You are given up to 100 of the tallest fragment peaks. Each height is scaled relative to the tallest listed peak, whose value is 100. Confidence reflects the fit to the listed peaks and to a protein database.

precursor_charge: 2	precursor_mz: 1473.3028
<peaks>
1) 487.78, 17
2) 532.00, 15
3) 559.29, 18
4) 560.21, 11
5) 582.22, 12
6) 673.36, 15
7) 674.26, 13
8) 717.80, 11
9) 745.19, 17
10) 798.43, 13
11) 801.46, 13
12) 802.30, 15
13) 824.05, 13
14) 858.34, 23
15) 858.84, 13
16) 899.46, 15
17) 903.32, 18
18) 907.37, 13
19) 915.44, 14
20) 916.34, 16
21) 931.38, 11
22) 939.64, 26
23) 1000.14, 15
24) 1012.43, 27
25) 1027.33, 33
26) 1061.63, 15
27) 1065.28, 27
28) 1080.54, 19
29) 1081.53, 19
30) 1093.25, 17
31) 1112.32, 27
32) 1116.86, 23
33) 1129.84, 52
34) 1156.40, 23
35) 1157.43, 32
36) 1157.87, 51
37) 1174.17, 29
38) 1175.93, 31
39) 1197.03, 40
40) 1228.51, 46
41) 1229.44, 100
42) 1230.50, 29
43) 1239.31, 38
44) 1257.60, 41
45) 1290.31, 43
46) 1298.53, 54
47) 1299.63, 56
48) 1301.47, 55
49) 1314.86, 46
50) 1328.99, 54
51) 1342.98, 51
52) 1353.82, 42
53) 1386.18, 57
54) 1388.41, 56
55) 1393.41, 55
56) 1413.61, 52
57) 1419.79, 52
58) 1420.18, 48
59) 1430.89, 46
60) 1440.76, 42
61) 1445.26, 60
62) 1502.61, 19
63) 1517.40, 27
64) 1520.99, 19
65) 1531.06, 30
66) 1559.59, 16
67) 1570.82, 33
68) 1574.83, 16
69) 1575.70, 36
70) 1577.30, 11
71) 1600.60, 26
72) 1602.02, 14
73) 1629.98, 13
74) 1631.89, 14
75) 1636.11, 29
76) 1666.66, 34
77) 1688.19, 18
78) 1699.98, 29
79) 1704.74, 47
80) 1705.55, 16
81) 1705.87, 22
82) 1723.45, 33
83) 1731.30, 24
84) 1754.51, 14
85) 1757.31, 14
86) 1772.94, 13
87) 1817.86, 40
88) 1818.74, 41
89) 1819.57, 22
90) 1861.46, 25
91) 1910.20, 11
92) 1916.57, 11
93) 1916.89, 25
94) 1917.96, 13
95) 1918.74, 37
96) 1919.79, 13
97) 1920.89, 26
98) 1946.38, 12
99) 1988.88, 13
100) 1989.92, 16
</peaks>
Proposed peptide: IGSGAPVYLTAVLEYLAAEILELAGNAAR [90%]
Precursor error: +0.0 ppm
Intensity explained: 15%
Observed mass: 2944.591 Da
Fragment matches:
559.29: y6
582.22: b7
745.19: b8
801.46: y8
858.34: b9
931.38: a10
1012.43: b11-H2O
1027.33: y10
1129.84: b12
1156.40: y11
1298.53: y13
1353.82: b14-H2O
1388.41: y27²⁺
1574.83: y15
1629.98: b16-H2O

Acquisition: The sample under study is from Saccharomyces cerevisiae. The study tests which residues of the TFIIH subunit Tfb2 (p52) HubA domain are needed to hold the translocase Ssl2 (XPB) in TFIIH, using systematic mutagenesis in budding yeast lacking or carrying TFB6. Conditions of this sample: material: Rad3-protein A immunoprecipitate (TFIIH) from whole-cell extract; medium: CSM minus leucine; extract: IgG pull-down, TEV elution, trypsin digest. Peptides were produced with trypsin as the protease. The data come from Orbitrap Eclipse. Fragment m/z values are accurate only to about 0.5.